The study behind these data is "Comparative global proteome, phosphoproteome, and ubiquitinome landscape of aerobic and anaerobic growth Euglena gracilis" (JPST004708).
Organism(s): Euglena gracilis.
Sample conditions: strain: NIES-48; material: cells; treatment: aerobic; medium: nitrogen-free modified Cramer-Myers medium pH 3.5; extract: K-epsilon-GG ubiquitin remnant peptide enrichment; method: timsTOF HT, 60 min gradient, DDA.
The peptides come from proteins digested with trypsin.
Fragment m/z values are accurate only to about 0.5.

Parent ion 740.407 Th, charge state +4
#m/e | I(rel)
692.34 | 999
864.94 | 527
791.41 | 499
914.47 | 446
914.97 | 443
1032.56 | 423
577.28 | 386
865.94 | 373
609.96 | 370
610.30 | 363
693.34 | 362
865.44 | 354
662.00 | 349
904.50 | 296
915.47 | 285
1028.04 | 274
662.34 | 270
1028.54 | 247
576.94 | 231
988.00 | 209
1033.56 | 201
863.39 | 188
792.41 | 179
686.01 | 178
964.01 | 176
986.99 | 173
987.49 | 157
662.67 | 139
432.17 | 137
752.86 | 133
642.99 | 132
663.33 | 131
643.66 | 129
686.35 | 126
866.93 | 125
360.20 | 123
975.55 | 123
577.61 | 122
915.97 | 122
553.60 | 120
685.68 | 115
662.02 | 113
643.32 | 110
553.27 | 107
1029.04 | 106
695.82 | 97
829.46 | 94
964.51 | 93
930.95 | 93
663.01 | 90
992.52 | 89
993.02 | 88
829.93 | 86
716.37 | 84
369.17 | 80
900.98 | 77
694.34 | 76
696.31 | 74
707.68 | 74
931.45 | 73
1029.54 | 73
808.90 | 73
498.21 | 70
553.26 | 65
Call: MRIAEVYHGRLAM[Oxidation]LAVVGALVPDYLGK [moderate]; alternatively M[Oxidation]RIAEVYHGRLAMLAVVGALVPDYLGK [very low]
Fragment assignments (best match): {"692.34": "y6+", "791.41": "y7+", "904.50": "y8+", "975.55": "y9+", "1032.56": "y10+", "863.39": "b7+", "432.17": "b7++", "829.46": "b14++", "553.26": "b14+++", "864.94": "b15++", "914.47": "b16++", "609.96": "b16+++", "964.01": "b17++", "992.52": "b18++", "662.00": "b18+++", "1028.04": "b19++", "577.28": "b15+++ or y5-H2O+", "693.34": "y6+ 13C", "792.41": "y7+ 13C", "1033.56": "y10+ 13C"}